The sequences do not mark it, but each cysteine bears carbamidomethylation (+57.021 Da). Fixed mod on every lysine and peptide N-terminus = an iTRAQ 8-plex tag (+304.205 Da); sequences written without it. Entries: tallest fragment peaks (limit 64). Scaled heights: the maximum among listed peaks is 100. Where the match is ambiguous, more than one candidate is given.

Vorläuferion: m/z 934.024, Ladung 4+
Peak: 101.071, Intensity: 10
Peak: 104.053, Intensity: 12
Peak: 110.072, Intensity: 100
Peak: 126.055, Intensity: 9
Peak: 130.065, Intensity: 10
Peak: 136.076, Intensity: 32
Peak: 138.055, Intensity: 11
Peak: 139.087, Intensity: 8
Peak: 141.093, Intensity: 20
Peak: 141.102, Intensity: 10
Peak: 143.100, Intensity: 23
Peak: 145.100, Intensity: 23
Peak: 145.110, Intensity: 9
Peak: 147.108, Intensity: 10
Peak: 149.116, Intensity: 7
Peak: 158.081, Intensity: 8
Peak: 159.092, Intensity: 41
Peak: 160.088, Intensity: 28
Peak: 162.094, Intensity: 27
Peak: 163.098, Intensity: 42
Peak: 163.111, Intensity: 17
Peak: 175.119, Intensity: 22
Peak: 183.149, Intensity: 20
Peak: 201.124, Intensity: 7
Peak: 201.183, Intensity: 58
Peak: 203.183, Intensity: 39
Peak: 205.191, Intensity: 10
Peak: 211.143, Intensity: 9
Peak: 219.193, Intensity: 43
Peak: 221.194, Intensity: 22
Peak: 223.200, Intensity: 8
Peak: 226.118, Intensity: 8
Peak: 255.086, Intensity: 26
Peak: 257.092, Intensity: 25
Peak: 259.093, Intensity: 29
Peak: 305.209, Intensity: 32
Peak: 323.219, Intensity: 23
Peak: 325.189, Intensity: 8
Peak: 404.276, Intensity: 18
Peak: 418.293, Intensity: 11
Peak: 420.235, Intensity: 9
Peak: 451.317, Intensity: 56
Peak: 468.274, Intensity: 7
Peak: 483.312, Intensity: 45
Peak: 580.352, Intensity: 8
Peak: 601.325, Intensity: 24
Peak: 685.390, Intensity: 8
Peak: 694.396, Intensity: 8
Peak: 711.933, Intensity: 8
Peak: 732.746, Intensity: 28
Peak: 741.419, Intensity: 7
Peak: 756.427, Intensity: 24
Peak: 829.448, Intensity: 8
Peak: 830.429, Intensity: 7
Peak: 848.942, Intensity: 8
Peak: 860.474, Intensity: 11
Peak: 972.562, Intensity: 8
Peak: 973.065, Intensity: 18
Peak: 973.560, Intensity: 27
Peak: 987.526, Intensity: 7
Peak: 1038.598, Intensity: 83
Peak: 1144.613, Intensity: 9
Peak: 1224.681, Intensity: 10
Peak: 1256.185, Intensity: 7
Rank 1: KLN[+0.9840]NLTFLYLDHNALESVPLNLPESLR (confidence 30%)
Labelled peaks:
Peak: 101.071, Intensity: 10 (none)
Peak: 104.053, Intensity: 12 (none)
Peak: 110.072, Intensity: 100 (immonium H)
Peak: 126.055, Intensity: 9 (none)
Peak: 130.065, Intensity: 10 (none)
Peak: 136.076, Intensity: 32 (immonium Y)
Peak: 138.055, Intensity: 11 (none)
Peak: 139.087, Intensity: 8 (none)
Peak: 141.093, Intensity: 20 (none)
Peak: 141.102, Intensity: 10 (none)
Peak: 143.100, Intensity: 23 (none)
Peak: 145.100, Intensity: 23 (none)
Peak: 145.110, Intensity: 9 (none)
Peak: 147.108, Intensity: 10 (none)
Peak: 149.116, Intensity: 7 (none)
Peak: 158.081, Intensity: 8 (none)
Peak: 159.092, Intensity: 41 (none)
Peak: 160.088, Intensity: 28 (none)
Peak: 162.094, Intensity: 27 (none)
Peak: 163.098, Intensity: 42 (none)
Peak: 163.111, Intensity: 17 (none)
Peak: 175.119, Intensity: 22 (y1)
Peak: 183.149, Intensity: 20 (none)
Peak: 201.124, Intensity: 7 (none)
Peak: 201.183, Intensity: 58 (none)
Peak: 203.183, Intensity: 39 (none)
Peak: 205.191, Intensity: 10 (none)
Peak: 211.143, Intensity: 9 (none)
Peak: 219.193, Intensity: 43 (none)
Peak: 221.194, Intensity: 22 (none)
Peak: 223.200, Intensity: 8 (none)
Peak: 226.118, Intensity: 8 (none)
Peak: 255.086, Intensity: 26 (none)
Peak: 257.092, Intensity: 25 (none)
Peak: 259.093, Intensity: 29 (none)
Peak: 305.209, Intensity: 32 (intact tag)
Peak: 323.219, Intensity: 23 (none)
Peak: 325.189, Intensity: 8 (internal PLN)
Peak: 404.276, Intensity: 18 (none)
Peak: 418.293, Intensity: 11 (none)
Peak: 420.235, Intensity: 9 (none)
Peak: 451.317, Intensity: 56 (none)
Peak: 468.274, Intensity: 7 (none)
Peak: 483.312, Intensity: 45 (b3(2+))
Peak: 580.352, Intensity: 8 (none)
Peak: 601.325, Intensity: 24 (y5)
Peak: 685.390, Intensity: 8 (none)
Peak: 694.396, Intensity: 8 (none)
Peak: 711.933, Intensity: 8 (b7-H2O(2+))
Peak: 732.746, Intensity: 28 (b13(3+))
Peak: 741.419, Intensity: 7 (none)
Peak: 756.427, Intensity: 24 (b14(3+))
Peak: 829.448, Intensity: 8 (none)
Peak: 830.429, Intensity: 7 (none)
Peak: 848.942, Intensity: 8 (none)
Peak: 860.474, Intensity: 11 (none)
Peak: 972.562, Intensity: 8 (none)
Peak: 973.065, Intensity: 18 (b11(2+))
Peak: 973.560, Intensity: 27 (b11(2+) iso1)
Peak: 987.526, Intensity: 7 (none)
Peak: 1038.598, Intensity: 83 (y9)
Peak: 1144.613, Intensity: 9 (none)
Peak: 1224.681, Intensity: 10 (y11)
Peak: 1256.185, Intensity: 7 (none)

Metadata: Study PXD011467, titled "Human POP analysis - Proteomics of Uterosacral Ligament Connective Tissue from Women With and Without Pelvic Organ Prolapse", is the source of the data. The sample is from Homo sapiens. Recorded for this sample: material: uterosacral ligament connective tissue. Proteins were digested with trypsin. Instrument used: Q Exactive.